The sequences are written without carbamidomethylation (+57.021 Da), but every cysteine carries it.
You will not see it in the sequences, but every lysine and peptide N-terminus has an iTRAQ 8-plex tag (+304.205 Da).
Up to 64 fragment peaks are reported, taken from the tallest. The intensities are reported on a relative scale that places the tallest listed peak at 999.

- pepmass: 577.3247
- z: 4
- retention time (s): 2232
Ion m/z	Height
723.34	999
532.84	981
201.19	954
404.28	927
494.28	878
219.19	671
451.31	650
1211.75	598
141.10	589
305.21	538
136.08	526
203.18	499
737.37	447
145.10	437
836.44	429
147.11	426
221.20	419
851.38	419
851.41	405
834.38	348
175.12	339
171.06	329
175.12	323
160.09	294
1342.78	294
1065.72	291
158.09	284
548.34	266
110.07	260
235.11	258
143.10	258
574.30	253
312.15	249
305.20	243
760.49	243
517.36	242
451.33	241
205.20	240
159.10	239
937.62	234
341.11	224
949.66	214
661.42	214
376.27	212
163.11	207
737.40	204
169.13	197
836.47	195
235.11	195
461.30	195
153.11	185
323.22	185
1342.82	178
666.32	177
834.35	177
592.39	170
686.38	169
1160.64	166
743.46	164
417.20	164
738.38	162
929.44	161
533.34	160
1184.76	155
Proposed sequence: VIKDFMIQGGDFTAR (0.99)
Mods: only the fixed ones
Elemental formula: C90[13C]14H168N26[15N]2O28S
Matched intensity: 32%
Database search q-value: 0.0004
Protein's organism: Mus musculus
Precursor neutral mass: 2305.270 Da
Order not shown by the fragments: G10-D11, F12-A14
Peak identities: [(175.12, "y1+"), (494.28, "y4+"), (666.32, "y6+"), (723.34, "y7+"), (851.41, "y8+"), (404.28, "b1+"), (517.36, "b2+"), (949.66, "b3+"), (532.84, "b4++"), (1211.75, "b5+"), (1342.78, "b6+"), (158.09, "y1-NH3+"), (834.38, "y8-NH3+"), (417.20, "y8-H2O++"), (661.42, "internal-IKD")]

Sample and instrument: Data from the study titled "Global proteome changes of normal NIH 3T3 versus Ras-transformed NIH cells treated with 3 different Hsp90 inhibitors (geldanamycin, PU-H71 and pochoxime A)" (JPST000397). Material from Mus musculus was analysed. Sample conditions: material: cultured fibroblast cells; time: 24 h treatment; medium: DMEM with 10% fetal bovine serum; mixed in run: normal NIH-3T3 and Ras-transformed NIH-3T3 cells treated with vehicle (DMSO), geldanamycin, PU-H71 or pochoxime A. The digesting enzyme was trypsin. The instrument was TripleTOF 5600.